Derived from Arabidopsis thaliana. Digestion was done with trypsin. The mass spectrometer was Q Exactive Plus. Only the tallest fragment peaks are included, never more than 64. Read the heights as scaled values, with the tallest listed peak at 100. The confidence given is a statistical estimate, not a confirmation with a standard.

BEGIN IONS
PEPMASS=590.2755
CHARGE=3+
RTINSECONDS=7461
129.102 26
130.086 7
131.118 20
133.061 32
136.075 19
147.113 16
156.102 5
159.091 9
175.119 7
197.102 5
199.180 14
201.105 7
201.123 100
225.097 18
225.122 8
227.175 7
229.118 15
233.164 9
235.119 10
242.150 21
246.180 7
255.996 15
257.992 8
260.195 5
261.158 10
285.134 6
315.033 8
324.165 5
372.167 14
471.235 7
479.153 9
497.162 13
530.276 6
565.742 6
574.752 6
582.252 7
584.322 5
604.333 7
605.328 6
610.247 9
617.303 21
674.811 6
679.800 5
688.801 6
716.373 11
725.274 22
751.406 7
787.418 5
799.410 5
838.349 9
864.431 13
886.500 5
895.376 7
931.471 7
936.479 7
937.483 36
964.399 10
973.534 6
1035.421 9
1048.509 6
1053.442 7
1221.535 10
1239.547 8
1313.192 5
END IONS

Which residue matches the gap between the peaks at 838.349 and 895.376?
The gap is 57.027, which matches glycine (G), residue mass 57.021.

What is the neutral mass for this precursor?
1767.805 Da, i.e. (m/z − 1.00728) × 3.

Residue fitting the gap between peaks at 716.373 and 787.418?
That is a gap of 71.045, so it matches alanine (A) (residue mass 71.037).

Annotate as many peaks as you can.
y1 +N (133.061), y4 +HFL (530.276), y5 +S (617.303), y6 +V (716.373), y7 +A (787.418), y9 +GS (931.471), b2 +DI (229.118), b5 +EDH (610.247), b6 +D (725.274), b7 +I (838.349), b8 +G (895.376), b10 +SA (1053.442), b12 +VS (1239.547), b13^2 +H (688.801), b9-H2O (964.399), b10-H2O (1035.421), b12-H2O (1221.535), b13-H2O^2 (679.800), a2 (201.123), a5 (582.252), int. SH-CO (197.102), int. SH (225.097), int. FL-CO (233.164), int. FL (261.158), int. HF (285.134), int. VSH (324.165), int. SHF (372.167), int. VSHF (471.235), int. EDHD (497.162)

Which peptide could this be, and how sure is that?
DIEDHDIGSAVSHFLN (99%)